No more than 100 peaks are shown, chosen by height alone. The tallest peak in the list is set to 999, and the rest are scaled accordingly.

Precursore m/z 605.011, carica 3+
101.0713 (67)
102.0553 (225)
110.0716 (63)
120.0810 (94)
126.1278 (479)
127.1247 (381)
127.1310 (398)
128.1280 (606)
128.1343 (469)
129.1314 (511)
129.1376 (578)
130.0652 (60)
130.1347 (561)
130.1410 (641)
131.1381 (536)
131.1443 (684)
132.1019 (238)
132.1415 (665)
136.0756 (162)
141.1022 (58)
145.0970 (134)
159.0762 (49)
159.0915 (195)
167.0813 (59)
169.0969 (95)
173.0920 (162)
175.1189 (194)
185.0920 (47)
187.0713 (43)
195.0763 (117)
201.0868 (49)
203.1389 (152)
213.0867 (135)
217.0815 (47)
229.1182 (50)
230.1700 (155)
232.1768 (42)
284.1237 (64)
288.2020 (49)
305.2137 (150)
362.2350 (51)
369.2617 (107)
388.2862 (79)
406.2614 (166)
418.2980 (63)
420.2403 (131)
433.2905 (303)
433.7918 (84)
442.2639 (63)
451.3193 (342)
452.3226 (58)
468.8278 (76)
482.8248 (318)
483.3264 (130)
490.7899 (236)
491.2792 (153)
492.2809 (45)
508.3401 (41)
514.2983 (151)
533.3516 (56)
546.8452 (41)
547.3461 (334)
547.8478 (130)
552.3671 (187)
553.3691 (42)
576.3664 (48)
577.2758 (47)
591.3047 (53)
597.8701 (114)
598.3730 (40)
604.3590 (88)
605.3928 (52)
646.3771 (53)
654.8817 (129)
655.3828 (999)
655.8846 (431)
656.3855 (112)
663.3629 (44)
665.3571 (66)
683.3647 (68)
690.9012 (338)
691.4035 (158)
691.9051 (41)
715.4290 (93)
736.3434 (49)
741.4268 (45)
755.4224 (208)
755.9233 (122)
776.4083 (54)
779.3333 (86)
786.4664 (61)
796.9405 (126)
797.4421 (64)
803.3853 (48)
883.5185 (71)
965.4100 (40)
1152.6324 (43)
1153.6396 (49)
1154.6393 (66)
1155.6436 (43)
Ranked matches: {"(tmtpro)-K(tmtpro)QVETDAETAL": 0.99}
PTMs: a TMTpro tag on the N-terminus and a TMTpro tag on K1
Monoisotopic mass: 1812.0126 Da
Explained intensity: 67%
Order taken from the database: A10-L11
Peak annotations: 203.14 -> y2, 369.26 -> b1 2+, 433.29 -> b2 2+, 482.82 -> b3 2+, 547.35 -> b4 2+, 597.87 -> b5 2+, 655.38 -> b6 2+, 690.90 -> b7 2+, 755.42 -> b8 2+, 646.38 -> b6-H2O 2+, 796.94 -> b9-H2O 2+, 101.07 -> Q immonium, 102.06 -> E immonium, 305.21 -> whole tag, 126.13 -> reporter ion, 127.12 -> reporter ion, 127.13 -> reporter ion, 128.13 -> reporter ion, 128.13 -> reporter ion, 129.13 -> reporter ion, 129.14 -> reporter ion, 130.13 -> reporter ion, 130.14 -> reporter ion, 131.14 -> reporter ion, 131.14 -> reporter ion, 132.14 -> reporter ion, 433.79 -> b2 2+ iso1, 483.33 -> b3 2+ iso1, 547.85 -> b4 2+ iso1, 598.37 -> b5 2+ iso1, 655.88 -> b6 2+ iso1, 656.39 -> b6 2+ iso2, 691.40 -> b7 2+ iso1, 691.91 -> b7 2+ iso2, 755.92 -> b8 2+ iso1, 797.44 -> b9-H2O 2+ iso1

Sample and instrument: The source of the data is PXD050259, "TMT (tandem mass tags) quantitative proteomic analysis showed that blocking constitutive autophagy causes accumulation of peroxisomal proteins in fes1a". The sample comes from Arabidopsis thaliana. Sample conditions: material: seedlings; medium: MS solid medium. enzyme=trypsin. Instrument used: Q Exactive HF. Fragmentation used: HCD.